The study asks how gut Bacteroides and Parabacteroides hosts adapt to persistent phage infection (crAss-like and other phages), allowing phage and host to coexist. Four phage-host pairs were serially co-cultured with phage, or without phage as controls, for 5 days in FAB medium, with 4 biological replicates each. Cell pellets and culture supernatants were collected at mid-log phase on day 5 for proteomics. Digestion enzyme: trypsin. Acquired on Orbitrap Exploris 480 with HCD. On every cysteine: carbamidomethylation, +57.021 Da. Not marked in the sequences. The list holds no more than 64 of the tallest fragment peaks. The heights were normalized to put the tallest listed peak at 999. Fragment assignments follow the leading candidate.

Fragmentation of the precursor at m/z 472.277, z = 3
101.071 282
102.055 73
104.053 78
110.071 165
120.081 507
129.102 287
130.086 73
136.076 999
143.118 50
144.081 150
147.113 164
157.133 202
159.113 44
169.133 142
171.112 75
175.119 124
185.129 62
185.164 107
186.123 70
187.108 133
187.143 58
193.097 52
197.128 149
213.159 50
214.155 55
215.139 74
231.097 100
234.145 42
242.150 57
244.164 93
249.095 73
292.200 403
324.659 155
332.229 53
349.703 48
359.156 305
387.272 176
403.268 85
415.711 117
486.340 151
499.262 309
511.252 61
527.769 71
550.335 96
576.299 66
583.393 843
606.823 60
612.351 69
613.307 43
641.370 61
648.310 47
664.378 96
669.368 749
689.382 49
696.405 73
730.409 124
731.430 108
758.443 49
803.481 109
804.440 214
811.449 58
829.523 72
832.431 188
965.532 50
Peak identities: y1 (175.12); y3 (387.27); y4 (486.34); y5 (583.39); y5++ (292.20); y7 (803.48); b5 (499.26); b6 (612.35); b7 (669.37); b8 (832.43); a7 (641.37); a8 (804.44); internal LG-CO (143.12); internal PV-CO (169.13); internal LG (171.11); internal VI-CO (185.16); internal PV (197.13); internal VI (213.16); immonium E (102.06); immonium Y (136.08)
Likeliest peptide: RAAAELGYPVIVR
Posterior probability: 0.99
Modifications: none
Elemental formula: C64H107N19O17
Matched intensity: 52%
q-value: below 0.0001
Measured neutral mass: 1413.809 Da
Another precursor seems to contribute: AIQHYLLNDLSK, 3+, precursor 472.26. Ions: y1 (147.11); b2 (185.13); y2 (234.15); y5 (576.30); b5 (613.31); y6 (689.38); y8 (965.53)